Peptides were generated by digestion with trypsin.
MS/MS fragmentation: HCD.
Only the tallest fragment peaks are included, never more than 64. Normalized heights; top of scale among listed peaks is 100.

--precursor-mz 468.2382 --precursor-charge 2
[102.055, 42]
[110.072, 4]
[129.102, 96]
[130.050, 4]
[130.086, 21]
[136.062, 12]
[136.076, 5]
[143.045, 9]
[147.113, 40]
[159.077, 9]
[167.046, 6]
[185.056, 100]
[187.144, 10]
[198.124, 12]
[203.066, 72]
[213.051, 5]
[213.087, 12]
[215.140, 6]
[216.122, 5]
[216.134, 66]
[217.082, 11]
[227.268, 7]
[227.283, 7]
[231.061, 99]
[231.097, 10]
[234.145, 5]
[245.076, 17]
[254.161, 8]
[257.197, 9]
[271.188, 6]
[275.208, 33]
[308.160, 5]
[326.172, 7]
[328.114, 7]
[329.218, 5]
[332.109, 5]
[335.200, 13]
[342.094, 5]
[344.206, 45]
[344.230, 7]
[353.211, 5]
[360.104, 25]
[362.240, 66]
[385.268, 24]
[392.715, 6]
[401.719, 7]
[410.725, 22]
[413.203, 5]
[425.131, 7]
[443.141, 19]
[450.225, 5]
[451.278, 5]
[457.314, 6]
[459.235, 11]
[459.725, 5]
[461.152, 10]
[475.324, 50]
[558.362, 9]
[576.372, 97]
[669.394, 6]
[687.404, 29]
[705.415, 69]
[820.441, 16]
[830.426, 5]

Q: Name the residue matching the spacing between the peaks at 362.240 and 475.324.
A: With a residue mass of 113.084, leucine or isoleucine (L/I) matches the gap of 113.084.

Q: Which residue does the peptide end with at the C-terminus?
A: Residue: lysine (K).

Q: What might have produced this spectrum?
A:
- DDETLSKK: secure

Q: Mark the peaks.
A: y1 147.11; y2 275.21; y3 362.24; y4 475.32; y5 576.37; y6 705.42; y6^2 353.21; y7 820.44; y7^2 410.73; b2 231.06; b3 360.10; b4 461.15; y1-18 129.10; y1-17 130.09; y2-18 257.20; y3-18 344.23; y4-18 457.31; y5-18 558.36; y6-18 687.40; y6-18^2 344.21; y7-18^2 401.72; b2-18 213.05; b3-18 342.09; b4-18 443.14; a2 203.07; a3 332.11; parent-18^2 459.24; parent-17^2 459.73; TL-28 internal 187.14; SK-18 internal 198.12; ET-18 internal 213.09; TL internal 215.14; SK internal 216.13; DE-28 internal 217.08; ET internal 231.10; DE internal 245.08; LSK internal 329.22; imm. E 102.06